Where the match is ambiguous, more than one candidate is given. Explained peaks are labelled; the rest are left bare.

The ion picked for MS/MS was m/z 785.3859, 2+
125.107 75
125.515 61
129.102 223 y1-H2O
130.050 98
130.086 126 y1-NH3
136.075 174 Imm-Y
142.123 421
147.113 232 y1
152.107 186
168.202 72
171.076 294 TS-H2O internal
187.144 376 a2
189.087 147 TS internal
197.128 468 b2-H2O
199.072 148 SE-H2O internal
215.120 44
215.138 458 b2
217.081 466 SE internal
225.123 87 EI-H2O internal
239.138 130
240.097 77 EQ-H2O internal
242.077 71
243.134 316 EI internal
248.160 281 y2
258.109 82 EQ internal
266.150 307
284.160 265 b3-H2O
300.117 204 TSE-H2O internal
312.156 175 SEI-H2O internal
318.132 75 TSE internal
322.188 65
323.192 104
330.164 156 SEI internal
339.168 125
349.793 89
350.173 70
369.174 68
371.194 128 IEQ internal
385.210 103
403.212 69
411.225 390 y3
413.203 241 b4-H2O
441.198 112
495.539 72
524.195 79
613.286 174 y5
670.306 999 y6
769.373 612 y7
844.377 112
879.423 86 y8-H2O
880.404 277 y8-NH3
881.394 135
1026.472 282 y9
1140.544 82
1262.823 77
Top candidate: LTSEIEQVGSDYTK
Conf.: 99%
Runners-up: nothing close
Elemental formula: C67H108N16O27; Bonds covered: 8 of 13; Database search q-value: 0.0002; Residues whose order the peaks leave open: L1-T2, S3-I5, E6-Q7, S10-D11

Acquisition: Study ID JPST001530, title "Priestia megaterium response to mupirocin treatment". Material from Priestia megaterium NBRC 15308 = ATCC 14581 was analysed. Sample details: strain: NBRC 15308 (ATCC 14581). The digestion used trypsin. Recorded on Q Exactive.